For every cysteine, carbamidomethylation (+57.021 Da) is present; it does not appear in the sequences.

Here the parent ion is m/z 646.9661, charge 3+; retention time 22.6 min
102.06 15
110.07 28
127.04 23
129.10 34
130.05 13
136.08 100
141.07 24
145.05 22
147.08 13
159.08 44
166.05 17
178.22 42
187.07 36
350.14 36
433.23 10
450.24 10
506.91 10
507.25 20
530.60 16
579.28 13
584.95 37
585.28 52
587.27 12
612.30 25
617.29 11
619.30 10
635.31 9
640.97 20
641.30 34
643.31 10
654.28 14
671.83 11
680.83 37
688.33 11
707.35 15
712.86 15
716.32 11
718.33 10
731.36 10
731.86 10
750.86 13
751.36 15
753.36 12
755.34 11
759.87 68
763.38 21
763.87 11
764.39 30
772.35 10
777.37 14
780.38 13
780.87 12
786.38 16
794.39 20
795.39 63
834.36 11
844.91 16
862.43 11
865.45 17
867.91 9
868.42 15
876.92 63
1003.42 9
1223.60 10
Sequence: GEYAGTHGTEATGEKKGVM(+15.99)
Posterior probability: 99%
Modified residues: oxidation on M19; Formula: C80H127N23O31S; Monoisotopic mass: 1937.8789 Da; Backbone bonds with an ion: 11 of 18; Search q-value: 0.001; Stretches of unproven order: G1-E2, G8-E10, G13-K15, K16-V18
Matched peaks:
102.06 15 imm(E)
110.07 28 imm(H)
127.04 23 unknown
129.10 34 unknown
130.05 13 unknown
136.08 100 imm(Y)
141.07 24 unknown
145.05 22 unknown
147.08 13 unknown
159.08 44 a2
166.05 17 y1
178.22 42 unknown
187.07 36 b2
350.14 36 b3
433.23 10 y8^2
450.24 10 y4
506.91 10 unknown
507.25 20 unknown
530.60 16 y16^3
579.28 13 unknown
584.95 37 y17^3
585.28 52 y17^3 iso1
587.27 12 unknown
612.30 25 y12^2
617.29 11 unknown
619.30 10 unknown
635.31 9 unknown
640.97 20 precursor-H2O^3
641.30 34 precursor-NH3^3
643.31 10 unknown
654.28 14 unknown
671.83 11 y13-H2O^2
680.83 37 y13^2
688.33 11 unknown
707.35 15 unknown
712.86 15 unknown
716.32 11 unknown
718.33 10 unknown
731.36 10 y14^2
731.86 10 y14^2 iso1
750.86 13 y15-H2O^2
751.36 15 y15-NH3^2
753.36 12 unknown
755.34 11 unknown
759.87 68 y15^2
763.38 21 y16-CH4SO^2
763.87 11 unknown
764.39 30 y7
772.35 10 unknown
777.37 14 unknown
780.38 13 unknown
780.87 12 unknown
786.38 16 y16-H2O^2
794.39 20 unknown
795.39 63 y16^2
834.36 11 unknown
844.91 16 y17-CH4SO^2
862.43 11 unknown
865.45 17 y8
867.91 9 y17-H2O^2
868.42 15 y17-NH3^2
876.92 63 y17^2
1003.42 9 b10
1223.60 10 y12

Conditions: The study's record names Hordeum vulgare subsp. vulgare and Komagataella phaffii. The study characterises the cleavage specificity of recombinant barley endoprotease B, secreted by Komagataella phaffii, in four brewing matrices (raw barley, malt, wort and beer). Matrix extracts were incubated in triplicate with the enzyme or with water as a reference. Released peptides were analysed by peptidomics to derive cleavage motifs and gluten peptide hydrolysis. The spectra come from peptides that were not subjected to protease digestion. Data were collected with HCD fragmentation on Orbitrap Fusion Lumos.